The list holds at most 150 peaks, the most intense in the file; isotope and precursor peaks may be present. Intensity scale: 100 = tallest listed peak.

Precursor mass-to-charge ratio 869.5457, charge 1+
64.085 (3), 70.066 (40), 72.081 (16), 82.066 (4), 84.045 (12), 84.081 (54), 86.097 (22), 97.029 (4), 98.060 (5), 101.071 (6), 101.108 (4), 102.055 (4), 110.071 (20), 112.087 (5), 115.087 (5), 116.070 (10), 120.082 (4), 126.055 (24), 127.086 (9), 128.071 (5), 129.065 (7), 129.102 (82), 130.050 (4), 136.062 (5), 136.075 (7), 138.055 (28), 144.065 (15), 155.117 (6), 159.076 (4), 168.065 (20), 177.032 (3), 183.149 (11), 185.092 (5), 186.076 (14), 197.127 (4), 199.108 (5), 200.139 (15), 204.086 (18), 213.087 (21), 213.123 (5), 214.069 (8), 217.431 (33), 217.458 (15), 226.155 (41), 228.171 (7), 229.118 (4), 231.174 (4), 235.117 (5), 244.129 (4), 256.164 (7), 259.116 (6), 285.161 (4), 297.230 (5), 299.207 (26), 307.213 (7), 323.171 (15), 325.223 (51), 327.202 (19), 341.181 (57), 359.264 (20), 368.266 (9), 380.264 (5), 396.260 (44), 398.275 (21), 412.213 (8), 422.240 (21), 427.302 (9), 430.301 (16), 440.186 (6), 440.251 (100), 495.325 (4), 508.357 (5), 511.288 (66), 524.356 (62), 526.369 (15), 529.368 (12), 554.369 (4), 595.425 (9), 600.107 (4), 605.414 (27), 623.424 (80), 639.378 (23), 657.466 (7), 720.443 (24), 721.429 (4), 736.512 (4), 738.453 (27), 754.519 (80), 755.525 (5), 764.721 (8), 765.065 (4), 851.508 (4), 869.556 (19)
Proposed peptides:
1. DPKVAKVL (confidence 99%)
Intensity explained: 57%
Bonds covered: 7 of 7
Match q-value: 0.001
Precursor neutral mass: 868.538 Da
Stretches of unproven order: none
Assigned peaks: 70.066 is imm P; 72.081 is imm V; 84.081 is imm K-NH3; 86.097 is imm L/I; 101.108 is imm K; 185.092 is a2; 213.087 is b2; 231.174 is y2; 299.207 is KVA internal; 325.223 is PKV internal; 341.181 is b3; 359.264 is y3; 396.260 is PKVA internal; 398.275 is VAKV internal; 422.240 is b4-H2O; 427.302 is KVAK internal; 430.301 is y4; 440.251 is b4; 511.288 is b5; 524.356 is PKVAK internal; 529.368 is y5; 623.424 is PKVAKV internal; 639.378 is b6; 657.466 is y6; 720.443 is b7-H2O; 721.429 is b7-NH3; 738.453 is b7; 754.519 is y7; 755.525 is y7 M+1

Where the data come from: The specimen is from Hermetia illucens. Whole larvae collected 24 h after injection were ground in liquid nitrogen and lysed in 8 M urea with protease inhibitor, sonicated and centrifuged; peptides were collected by ultrafiltration and analysed by EASY-nLC 1200 nanoLC-MS/MS on a Q Exactive HF-X. Sample conditions: material: whole larvae; time: fifth-instar larvae, 24 h after challenge; treatment: untreated control; extract: 8 M urea lysate, ultrafiltration filtrate (peptides). No protease was added before measurement. The measurements used Q Exactive HF-X as the mass spectrometer and HCD for fragmentation.